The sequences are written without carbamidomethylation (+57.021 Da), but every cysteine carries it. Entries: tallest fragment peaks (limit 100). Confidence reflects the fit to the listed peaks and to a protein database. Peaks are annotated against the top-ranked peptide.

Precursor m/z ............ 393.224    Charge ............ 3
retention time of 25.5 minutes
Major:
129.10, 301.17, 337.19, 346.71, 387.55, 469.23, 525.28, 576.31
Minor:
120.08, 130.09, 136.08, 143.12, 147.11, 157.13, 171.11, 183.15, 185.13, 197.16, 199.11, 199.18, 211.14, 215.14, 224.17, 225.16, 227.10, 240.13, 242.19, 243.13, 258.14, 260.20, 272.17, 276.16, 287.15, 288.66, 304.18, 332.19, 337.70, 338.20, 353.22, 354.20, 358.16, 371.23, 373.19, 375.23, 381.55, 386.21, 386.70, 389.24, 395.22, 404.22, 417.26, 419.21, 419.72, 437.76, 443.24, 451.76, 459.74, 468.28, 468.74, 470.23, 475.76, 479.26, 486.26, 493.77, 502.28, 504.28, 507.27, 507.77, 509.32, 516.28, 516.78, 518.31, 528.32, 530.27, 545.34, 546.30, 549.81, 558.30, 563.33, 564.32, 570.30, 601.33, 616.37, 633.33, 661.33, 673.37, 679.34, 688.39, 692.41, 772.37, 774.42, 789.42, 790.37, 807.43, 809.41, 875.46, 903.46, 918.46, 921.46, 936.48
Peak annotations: y1 = 147.11, y2 = 276.16, y3 = 389.24, y4 = 545.34, y5 = 692.41, y5++ = 346.71, y6 = 807.43, y6++ = 404.22, y7 = 936.48, y7++ = 468.74, y8++ = 525.28, b2 = 242.19, b3 = 371.23, b4 = 486.26, b5 = 633.33, b6 = 789.42, b6++ = 395.22, b7++ = 451.76, b8++ = 516.28, y1-H2O = 129.10, y1-NH3 = 130.09, y2-H2O = 258.14, y4-NH3 = 528.32, y5-H2O++ = 337.70, y5-NH3++ = 338.20, y7-H2O = 918.46, y7-H2O++ = 459.74, y8-NH3++ = 516.78, b2-H2O = 224.17, b2-NH3 = 225.16, b3-H2O = 353.22, b3-NH3 = 354.20, b4-NH3 = 469.23, b6-H2O++ = 386.21, b6-NH3++ = 386.70, b7-NH3++ = 443.24, b8-H2O++ = 507.27, b8-NH3++ = 507.77, precursor-NH3+++ = 387.55, internal LE-CO = 215.14, internal LE = 243.13, internal FR = 304.18, internal LED = 358.16, internal FRL = 417.26, internal FRLE = 546.30, imm F = 120.08
Sequence: KLEDFRLEK [0.99]
Molecular formula: C53H88N14O16 | Monoisotopic mass: 1176.6503 Da | Intensity explained: 62% | Bonds covered: 8 of 8 | Observed mass: 1176.650 Da | Order taken from the database: none

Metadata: The spectra were recorded with HCD fragmentation. The sample consists of synthetic peptides.